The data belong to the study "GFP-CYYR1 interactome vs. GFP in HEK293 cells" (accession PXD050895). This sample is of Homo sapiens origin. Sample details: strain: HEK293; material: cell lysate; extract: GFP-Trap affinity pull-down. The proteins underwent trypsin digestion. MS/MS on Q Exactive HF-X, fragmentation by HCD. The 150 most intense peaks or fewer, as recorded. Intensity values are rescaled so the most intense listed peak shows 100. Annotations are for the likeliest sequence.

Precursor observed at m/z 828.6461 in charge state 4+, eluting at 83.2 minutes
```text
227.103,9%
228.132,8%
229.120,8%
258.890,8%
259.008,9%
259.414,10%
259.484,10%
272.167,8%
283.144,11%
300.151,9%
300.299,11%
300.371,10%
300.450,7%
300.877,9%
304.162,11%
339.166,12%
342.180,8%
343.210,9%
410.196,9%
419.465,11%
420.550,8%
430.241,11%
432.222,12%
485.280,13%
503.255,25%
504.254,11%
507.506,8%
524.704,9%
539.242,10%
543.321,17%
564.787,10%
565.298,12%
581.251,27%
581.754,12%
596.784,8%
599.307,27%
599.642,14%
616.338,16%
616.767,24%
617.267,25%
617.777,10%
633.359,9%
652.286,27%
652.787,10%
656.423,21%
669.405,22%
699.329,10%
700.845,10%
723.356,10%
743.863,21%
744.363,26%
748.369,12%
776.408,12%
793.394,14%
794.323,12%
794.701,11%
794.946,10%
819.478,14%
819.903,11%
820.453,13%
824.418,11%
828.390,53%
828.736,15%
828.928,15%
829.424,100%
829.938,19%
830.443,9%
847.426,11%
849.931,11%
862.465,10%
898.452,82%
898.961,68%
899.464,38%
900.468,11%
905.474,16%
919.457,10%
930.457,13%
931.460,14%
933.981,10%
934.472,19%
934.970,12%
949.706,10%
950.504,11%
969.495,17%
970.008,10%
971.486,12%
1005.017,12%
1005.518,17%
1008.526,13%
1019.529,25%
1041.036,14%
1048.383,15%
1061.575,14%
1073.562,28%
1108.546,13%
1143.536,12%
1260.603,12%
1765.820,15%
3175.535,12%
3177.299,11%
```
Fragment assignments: 599.31 -> y17+++, 599.64 -> y17+++ isotope, 748.37 -> y15-NH3++, 849.93 -> y16++, 898.45 -> y17++, 898.96 -> y17++ isotope, 899.46 -> y17++ 2nd isotope, 933.98 -> y18++, 969.50 -> y19++, 1005.02 -> y20++, 1005.52 -> y20++ isotope, 1048.38 -> b11, 1073.56 -> y10
Interpretation: AASGEDSTEEALAAAAAPWEGGPVPGVDRSPFAK (confidence 60%)
Measured neutral mass: 3310.555 Da